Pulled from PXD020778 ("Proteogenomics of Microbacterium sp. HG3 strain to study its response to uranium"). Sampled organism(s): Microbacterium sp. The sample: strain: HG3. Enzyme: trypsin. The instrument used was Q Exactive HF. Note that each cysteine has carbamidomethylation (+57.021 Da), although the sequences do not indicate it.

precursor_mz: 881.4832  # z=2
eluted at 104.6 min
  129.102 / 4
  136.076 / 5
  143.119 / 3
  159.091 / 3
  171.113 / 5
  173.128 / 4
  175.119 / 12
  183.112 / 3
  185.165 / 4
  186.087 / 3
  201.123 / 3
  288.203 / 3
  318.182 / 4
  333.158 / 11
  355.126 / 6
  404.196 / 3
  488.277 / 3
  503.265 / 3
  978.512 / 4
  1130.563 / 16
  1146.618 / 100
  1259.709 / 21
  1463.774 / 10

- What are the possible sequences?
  {"VAQGFLPAEFTLAELR": 0.99}

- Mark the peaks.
  175.119 [y1], 288.203 [y2], 488.277 [y4], 978.512 [y8], 1146.618 [y10], 1259.709 [y11], 1463.774 [y13], 171.113 [b2], 503.265 [b5], 143.119 [a2], 186.087 [internal QG], 318.182 [internal GFL], 333.158 [internal QGF], 404.196 [internal AQGF]